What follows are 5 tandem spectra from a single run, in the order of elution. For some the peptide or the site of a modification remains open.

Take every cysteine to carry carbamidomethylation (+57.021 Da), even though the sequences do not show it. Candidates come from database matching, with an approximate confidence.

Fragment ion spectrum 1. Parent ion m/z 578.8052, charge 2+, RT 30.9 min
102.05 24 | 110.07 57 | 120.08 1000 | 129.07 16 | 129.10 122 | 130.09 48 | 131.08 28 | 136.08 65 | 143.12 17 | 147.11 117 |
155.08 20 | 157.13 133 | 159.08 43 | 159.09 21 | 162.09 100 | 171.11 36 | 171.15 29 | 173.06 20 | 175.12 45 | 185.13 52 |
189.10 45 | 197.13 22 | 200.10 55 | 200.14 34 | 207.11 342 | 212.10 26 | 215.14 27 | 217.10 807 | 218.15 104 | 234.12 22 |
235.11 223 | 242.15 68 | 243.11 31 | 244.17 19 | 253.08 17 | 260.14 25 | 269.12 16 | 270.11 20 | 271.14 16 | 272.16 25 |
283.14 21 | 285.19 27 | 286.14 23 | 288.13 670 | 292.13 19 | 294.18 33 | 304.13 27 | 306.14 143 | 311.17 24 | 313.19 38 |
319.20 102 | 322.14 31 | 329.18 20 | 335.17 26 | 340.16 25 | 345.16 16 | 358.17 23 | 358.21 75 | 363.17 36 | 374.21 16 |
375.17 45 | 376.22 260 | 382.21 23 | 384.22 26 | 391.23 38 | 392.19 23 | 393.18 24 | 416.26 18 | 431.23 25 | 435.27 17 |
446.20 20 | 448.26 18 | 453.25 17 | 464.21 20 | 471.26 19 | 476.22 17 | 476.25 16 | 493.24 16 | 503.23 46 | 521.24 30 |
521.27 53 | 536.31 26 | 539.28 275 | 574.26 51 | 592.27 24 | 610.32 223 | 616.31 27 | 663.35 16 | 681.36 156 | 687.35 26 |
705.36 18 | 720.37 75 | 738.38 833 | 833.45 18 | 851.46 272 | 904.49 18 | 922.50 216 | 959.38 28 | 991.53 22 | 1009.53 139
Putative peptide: FSALGAAYGTAK
Estimated probability: 0.99
Modified residues: none
Formula: C53H81N13O16
Monoisotopic mass: 1155.5924 Da
Precursor mass error: +3.0 ppm
Precursor neutral mass: 1155.596 Da
Order not shown by the fragments: none
Assigned peaks: 120.08 = imm. F; 129.07 = int GA; 129.10 = y1-H2O; 130.09 = y1-NH3; 131.08 = int SA-CO; 136.08 = imm. Y; 143.12 = int LG-CO; 147.11 = y1; 157.13 = int AL-CO; 159.08 = int SA; 171.11 = int LG; 185.13 = int AL; 200.10 = int GAA; 200.14 = y2-H2O; 207.11 = a2; 217.10 = b2-H2O; 218.15 = y2; 235.11 = b2; 242.15 = int ALG; 272.16 = int SAL; 288.13 = b3-H2O; 292.13 = int AYG; 304.13 = int YGT-H2O; 306.14 = b3; 313.19 = int ALGA; 319.20 = y3; 322.14 = int YGT; 329.18 = int SALG; 358.21 = y4-H2O; 363.17 = int GAAY; 376.22 = y4; 393.18 = int AYGT; 448.26 = a5; 476.25 = b5; 521.27 = y5-H2O; 539.28 = y5; 610.32 = y6; 663.35 = y7-H2O; 681.36 = y7; 720.37 = y8-H2O; 738.38 = y8; 833.45 = y9-H2O; 851.46 = y9; 904.49 = y10-H2O; 922.50 = y10; 991.53 = y11-H2O; 1009.53 = y11

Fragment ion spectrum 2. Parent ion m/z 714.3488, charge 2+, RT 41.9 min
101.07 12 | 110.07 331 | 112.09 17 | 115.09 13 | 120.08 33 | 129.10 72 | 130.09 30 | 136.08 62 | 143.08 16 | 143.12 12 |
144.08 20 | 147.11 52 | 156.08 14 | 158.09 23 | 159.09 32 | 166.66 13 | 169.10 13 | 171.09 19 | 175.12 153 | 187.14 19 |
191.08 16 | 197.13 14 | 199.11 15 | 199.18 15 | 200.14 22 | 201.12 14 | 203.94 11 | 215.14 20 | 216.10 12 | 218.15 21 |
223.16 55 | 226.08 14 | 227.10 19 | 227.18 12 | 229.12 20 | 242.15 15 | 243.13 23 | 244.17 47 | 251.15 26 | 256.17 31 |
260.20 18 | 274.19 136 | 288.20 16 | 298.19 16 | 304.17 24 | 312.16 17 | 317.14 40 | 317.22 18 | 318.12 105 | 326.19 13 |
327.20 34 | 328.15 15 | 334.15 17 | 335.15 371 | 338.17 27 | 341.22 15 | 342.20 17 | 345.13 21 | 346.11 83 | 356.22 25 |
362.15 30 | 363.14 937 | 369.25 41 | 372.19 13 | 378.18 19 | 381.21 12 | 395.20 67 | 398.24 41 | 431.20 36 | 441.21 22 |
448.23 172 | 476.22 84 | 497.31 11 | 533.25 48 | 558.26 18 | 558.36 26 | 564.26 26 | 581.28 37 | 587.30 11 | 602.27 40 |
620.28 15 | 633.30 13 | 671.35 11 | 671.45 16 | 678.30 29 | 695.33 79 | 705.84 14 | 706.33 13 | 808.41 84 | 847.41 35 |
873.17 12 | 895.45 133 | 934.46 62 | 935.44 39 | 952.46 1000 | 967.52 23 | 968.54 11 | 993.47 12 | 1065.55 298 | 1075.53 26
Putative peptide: (pyro)-QNHIGSLNWGYR
Estimated probability: 0.99
Modified residues: cyclisation to pyroglutamate on the N-terminus
Formula: C64H90N20O18
Monoisotopic mass: 1426.6742 Da
Precursor mass error: +6.2 ppm
Precursor neutral mass: 1426.683 Da
Order not shown by the fragments: Q1-N2, G10-Y11
Assigned peaks: 101.07 = imm. Q; 110.07 = imm. H; 112.09 = imm. R-NH3; 136.08 = imm. Y; 158.09 = y1-NH3; 159.09 = imm. W; 175.12 = y1; 201.12 = int SL; 223.16 = int HI-CO; 226.08 = b2; 251.15 = int HI; 335.15 = a3; 345.13 = b3-H2O; 346.11 = b3-NH3; 363.14 = b3; 372.19 = int GSLN; 378.18 = y3-NH3; 395.20 = y3; 448.23 = a4; 476.22 = b4; 533.25 = b5; 564.26 = y4-NH3; 581.28 = y4; 602.27 = b6-H2O; 620.28 = b6; 678.30 = y5-NH3; 695.33 = y5; 808.41 = y6; 847.41 = b8; 895.45 = y7; 934.46 = y8-H2O; 935.44 = y8-NH3; 952.46 = y8; 1065.55 = y9

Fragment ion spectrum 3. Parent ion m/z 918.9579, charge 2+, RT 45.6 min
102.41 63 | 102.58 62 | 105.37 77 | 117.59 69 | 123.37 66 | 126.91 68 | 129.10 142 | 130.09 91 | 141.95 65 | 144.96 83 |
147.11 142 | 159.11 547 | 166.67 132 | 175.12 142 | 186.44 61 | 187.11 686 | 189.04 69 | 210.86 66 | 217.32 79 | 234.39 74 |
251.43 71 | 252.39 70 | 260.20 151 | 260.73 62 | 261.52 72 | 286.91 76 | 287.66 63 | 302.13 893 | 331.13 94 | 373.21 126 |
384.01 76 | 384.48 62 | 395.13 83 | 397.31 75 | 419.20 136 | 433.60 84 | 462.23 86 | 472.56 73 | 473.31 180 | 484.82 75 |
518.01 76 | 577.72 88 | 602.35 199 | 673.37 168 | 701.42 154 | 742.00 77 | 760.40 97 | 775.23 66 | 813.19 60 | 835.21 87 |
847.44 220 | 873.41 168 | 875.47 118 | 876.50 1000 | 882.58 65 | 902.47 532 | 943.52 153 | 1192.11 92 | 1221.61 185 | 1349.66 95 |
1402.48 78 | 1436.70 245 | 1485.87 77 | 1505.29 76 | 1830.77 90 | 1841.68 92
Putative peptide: SVDVSQDYNQVENVIK
Estimated probability: 0.99
Modified residues: none
Formula: C78H125N21O30
Monoisotopic mass: 1835.8901 Da
Precursor mass error: +6.1 ppm
Precursor neutral mass: 1835.901 Da
Order not shown by the fragments: S1-V2, D7-Y8, N9-Q10, N13-V14
Assigned peaks: 129.10 = y1-H2O; 130.09 = y1-NH3; 147.11 = y1; 159.11 = a2; 187.11 = b2; 260.20 = y2; 302.13 = b3; 331.13 = int SQD; 473.31 = y4; 602.35 = y5; 701.42 = y6; 943.52 = y8; 1221.61 = y10; 1349.66 = y11; 1436.70 = y12

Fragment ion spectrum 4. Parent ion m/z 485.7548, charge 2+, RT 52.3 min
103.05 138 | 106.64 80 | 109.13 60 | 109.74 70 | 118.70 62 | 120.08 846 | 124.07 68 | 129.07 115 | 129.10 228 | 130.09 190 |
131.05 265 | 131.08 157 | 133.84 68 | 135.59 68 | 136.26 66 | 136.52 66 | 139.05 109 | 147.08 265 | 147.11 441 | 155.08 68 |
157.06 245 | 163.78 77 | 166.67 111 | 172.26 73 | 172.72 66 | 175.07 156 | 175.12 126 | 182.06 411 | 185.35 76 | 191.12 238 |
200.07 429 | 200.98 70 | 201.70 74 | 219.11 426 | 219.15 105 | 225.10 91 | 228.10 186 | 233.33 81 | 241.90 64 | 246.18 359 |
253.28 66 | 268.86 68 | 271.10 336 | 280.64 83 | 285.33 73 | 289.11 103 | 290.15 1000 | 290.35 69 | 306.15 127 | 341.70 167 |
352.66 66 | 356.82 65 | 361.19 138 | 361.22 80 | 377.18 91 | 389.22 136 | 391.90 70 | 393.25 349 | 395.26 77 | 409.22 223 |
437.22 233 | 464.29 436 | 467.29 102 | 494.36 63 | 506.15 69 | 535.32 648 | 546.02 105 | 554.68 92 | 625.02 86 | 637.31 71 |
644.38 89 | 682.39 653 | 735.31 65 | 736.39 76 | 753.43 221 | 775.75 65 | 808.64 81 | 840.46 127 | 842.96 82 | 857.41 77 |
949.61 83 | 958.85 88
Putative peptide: (carb)-SSAFAAFVK
Estimated probability: 0.99
Modified residues: carbamylation on the N-terminus
Formula: C45H67N11O13
Monoisotopic mass: 969.4920 Da
Precursor mass error: +3.2 ppm
Precursor neutral mass: 969.495 Da
Order not shown by the fragments: none
Assigned peaks: 103.05 = a1; 120.08 = imm. F; 129.10 = y1-H2O; 130.09 = y1-NH3; 131.05 = b1; 147.11 = y1; 191.12 = int AF-CO; 200.07 = b2-H2O; 219.11 = int AF; 246.18 = y2; 271.10 = b3-H2O; 289.11 = b3; 290.15 = int AFA; 306.15 = int SAF; 341.70 = y6(2+); 361.19 = int AFAA; 377.18 = int SAFA; 389.22 = int AAFV; 393.25 = y3; 437.22 = int FAAF; 464.29 = y4; 535.32 = y5; 682.39 = y6; 753.43 = y7; 840.46 = y8

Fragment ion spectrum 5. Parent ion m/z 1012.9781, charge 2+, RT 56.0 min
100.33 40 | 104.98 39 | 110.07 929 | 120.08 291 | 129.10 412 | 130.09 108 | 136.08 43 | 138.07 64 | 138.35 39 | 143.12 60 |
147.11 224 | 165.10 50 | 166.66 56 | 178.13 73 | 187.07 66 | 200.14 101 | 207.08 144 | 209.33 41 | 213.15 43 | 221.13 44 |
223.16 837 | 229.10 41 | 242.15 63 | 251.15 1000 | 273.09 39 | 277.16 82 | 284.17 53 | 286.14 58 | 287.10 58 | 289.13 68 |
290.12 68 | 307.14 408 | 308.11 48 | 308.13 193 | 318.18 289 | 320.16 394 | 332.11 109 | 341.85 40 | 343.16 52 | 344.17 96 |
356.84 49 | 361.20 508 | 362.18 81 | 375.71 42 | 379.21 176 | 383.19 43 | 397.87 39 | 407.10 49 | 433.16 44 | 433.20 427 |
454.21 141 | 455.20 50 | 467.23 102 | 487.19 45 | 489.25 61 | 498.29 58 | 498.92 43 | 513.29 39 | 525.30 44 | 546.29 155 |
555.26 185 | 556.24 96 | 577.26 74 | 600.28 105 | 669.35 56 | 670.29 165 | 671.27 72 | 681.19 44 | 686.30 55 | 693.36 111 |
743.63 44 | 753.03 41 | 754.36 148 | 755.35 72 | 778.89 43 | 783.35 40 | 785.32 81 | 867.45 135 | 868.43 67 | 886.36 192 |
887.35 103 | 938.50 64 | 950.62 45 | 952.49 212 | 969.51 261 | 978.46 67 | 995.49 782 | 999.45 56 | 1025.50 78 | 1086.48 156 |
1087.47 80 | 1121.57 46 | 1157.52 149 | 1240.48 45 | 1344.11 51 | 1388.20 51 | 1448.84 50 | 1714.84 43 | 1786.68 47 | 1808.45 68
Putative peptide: HLQFNNIASITDDTFCK via the M+1 peak
Estimated probability: 0.55
Other candidates: HLQFN(deam)NIASITDDTFCK, 0.20; HLQFNN(deam)IASITDDTFCK, 0.15
Precursor neutral mass: 2023.942 Da (M+1 peak)
Assigned peaks, assuming the first: 110.07 = imm. H; 120.08 = imm. F; 129.10 = y1-H2O; 130.09 = y1-NH3; 147.11 = y1; 223.16 = a2; 229.10 = int NN; 242.15 = int LQ; 251.15 = b2; 289.13 = y2-H2O; 290.12 = y2-NH3; 307.14 = y2; 308.11 = int FC; 332.11 = int TDD; 361.20 = b3-H2O; 362.18 = b3-NH3; 379.21 = b3; 433.16 = int TDDT; 454.21 = y3; 555.26 = y4; 670.29 = y5; 754.36 = b6; 785.32 = y6; 867.45 = b7; 886.36 = y7; 999.45 = y8; 1086.48 = y9; 1121.57 = b10-NH3; 1157.52 = y10

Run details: Organism of origin: Homo sapiens. Conditions of this sample: clinical group: histologically normal; time: adult; material: lung; extract: basic reversed-phase peptide fractionation; method: basic reversed-phase fractionation, LTQ Orbitrap Velos; fraction: 16. These are HCD spectra.